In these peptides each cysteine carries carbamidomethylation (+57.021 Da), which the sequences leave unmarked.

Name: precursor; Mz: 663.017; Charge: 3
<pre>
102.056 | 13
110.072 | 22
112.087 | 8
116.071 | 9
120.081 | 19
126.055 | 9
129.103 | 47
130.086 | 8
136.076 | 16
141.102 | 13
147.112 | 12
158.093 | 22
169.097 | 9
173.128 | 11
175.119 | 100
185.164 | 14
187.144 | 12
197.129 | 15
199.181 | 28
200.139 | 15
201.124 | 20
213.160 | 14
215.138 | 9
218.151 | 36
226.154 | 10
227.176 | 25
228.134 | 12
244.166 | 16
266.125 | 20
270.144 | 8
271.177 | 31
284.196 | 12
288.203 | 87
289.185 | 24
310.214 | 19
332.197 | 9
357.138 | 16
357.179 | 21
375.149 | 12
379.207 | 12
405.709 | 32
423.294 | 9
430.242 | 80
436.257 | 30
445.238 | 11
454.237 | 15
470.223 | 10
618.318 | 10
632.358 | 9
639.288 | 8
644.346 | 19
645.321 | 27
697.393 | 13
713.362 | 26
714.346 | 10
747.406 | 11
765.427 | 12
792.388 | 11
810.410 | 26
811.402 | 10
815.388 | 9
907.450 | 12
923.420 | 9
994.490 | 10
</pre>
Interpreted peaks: 175.119 y1 +R; 430.242 y4 +PSA; 713.362 y7 +PAD; 357.179 y7++; 810.410 y8 +P; 405.709 y8++; 907.450 y9 +P; 454.237 y9++; 994.490 y10 +S; 266.125 b3 +GAH; 379.207 b4 +I; 765.427 b8; 158.093 y1-NH3; 792.388 y8-H2O; 445.238 y9-H2O++; 747.406 b8-H2O; 102.056 Imm-E; 110.072 Imm-H; 112.087 Imm-R-NH3
Call: GAHIVSLSVESPPPADPSAR (0.90)
Molecular formula: C86H139N25O29 | Intensity explained: 38% | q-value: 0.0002 | Organism: Neurospora crassa

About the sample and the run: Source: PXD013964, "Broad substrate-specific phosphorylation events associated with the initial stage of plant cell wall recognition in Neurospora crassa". Biological source: Neurospora crassa. Sample details: strain: FGSC 2489; genotype: wild type; medium: Vogel's salts, pre-grown on 2% sucrose; treatment: D-galacturonic acid + L-rhamnose; dose: 1 mM each; time: 2 minute. Enzymatic digestion was performed using trypsin. Instrument: Q Exactive.